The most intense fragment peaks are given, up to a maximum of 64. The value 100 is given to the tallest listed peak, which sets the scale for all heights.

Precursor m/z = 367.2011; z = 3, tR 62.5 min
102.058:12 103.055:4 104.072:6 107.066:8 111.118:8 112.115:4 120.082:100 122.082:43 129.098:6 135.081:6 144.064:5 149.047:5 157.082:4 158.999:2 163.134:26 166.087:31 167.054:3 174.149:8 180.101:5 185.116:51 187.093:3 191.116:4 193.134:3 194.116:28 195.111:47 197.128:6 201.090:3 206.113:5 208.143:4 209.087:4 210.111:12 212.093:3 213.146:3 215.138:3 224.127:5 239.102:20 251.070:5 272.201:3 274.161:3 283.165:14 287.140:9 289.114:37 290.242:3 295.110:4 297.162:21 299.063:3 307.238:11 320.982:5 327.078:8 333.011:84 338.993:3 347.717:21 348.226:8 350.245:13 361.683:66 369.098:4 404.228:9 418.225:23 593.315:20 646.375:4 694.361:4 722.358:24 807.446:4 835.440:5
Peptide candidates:
1. TTRPHELVF - 0.95
Modifications: none
Calculated monoisotopic mass: 1098.5822 Da
Matched intensity: 33%
Bond coverage: 4 of 8
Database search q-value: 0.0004
Measured neutral mass: 1098.581 Da
Residues whose order the peaks leave open: T1-H5
Labelled peaks: 120.082 [imm. F], 166.087 [y1], 297.162 [b5^2], 361.683 [b6^2], 418.225 [b7^2], 593.315 [b5], 694.361 [a6], 722.358 [b6], 807.446 [a7], 835.440 [b7]

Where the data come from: Taxon: Paramecium tetraurelia. Conditions of this sample: material: whole-cell extract; time: beginning of sexual cycle (meiosis); medium: WGP medium, then starved; extract: anti-FLAG immunoprecipitate. The digest was prepared with trypsin. Run on Q Exactive.